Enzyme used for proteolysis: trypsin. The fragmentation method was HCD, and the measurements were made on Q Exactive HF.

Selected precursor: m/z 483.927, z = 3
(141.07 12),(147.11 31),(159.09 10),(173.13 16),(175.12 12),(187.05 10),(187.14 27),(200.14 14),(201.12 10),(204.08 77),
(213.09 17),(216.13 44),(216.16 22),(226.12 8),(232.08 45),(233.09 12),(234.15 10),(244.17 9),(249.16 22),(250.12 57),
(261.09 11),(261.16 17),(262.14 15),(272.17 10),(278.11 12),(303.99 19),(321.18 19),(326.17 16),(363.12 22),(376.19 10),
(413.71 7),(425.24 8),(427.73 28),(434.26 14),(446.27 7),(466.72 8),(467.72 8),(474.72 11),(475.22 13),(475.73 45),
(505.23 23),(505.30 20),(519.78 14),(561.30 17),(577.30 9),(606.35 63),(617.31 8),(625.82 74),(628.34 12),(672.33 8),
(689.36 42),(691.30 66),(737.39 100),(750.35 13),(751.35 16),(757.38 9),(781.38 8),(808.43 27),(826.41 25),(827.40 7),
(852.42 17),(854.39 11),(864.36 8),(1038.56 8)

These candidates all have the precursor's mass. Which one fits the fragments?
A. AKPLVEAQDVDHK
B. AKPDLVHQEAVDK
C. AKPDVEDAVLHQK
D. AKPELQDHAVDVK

AKPDLVHQEAVDK, candidate B.

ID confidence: 99%
Peak labels: 147.11 (y1); 200.14 (b2); 262.14 (y2); 413.71 (y7++); 519.78 (y9++); 561.30 (y5); 577.30 (y10++); 617.31 (y11-NH3++); 625.82 (y11++); 672.33 (y6-NH3); 689.36 (y6); 826.41 (y7); 1038.56 (y9)